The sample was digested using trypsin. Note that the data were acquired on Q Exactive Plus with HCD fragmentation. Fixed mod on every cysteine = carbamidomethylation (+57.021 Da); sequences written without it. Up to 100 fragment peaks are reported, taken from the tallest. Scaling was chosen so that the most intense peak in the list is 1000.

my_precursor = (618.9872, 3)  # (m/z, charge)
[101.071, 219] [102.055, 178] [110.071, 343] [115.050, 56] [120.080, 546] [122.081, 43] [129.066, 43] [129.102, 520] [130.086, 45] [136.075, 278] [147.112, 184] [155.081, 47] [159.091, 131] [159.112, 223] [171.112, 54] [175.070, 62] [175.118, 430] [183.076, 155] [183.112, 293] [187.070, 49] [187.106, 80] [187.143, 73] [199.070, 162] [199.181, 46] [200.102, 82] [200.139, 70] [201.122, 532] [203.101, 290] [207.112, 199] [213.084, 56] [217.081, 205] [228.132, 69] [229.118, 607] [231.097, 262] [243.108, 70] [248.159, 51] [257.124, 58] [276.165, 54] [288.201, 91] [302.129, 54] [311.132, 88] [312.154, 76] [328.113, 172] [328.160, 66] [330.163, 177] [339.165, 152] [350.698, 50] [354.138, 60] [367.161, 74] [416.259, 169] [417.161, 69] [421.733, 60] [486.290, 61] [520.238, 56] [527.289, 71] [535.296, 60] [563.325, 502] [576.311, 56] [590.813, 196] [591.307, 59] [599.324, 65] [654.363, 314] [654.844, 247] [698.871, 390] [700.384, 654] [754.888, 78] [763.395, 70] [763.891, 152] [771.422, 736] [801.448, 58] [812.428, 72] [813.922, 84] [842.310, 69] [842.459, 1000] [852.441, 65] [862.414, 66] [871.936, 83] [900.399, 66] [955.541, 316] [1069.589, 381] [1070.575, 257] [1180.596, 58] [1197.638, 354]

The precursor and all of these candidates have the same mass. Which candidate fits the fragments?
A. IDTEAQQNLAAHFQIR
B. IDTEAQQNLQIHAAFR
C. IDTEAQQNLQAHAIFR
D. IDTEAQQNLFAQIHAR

A
Matching the b and y ions to the spectrum gives 20 for A, 14 for B, 14 for C and 14 for D.

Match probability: 99%
Peak labels:
101.07 imm. Q
102.06 imm. E
110.07 imm. H
120.08 imm. F
175.12 y1
199.07 int. DT-H2O
200.10 int. AQ
200.14 int. NL-CO
201.12 a2
203.10 int. TE-CO
213.08 int. TE-H2O
217.08 int. DT
228.13 int. NL
229.12 b2
231.10 int. TE
243.11 int. QN
257.12 int. QQ
288.20 y2
312.15 b3-H2O
328.16 int. AQQ
330.16 b3
350.70 y5++
416.26 y3
417.16 int. DTEA
421.73 y7++
535.30 y9++
563.33 y4
590.81 y10-NH3++
599.32 y10++
654.84 y11-NH3++
698.87 y12++
700.38 y5
763.40 y13++
771.42 y6
813.92 y14++
842.46 y7
862.41 y15-H2O++
900.40 b8
955.54 y8
1069.59 y9
1197.64 y10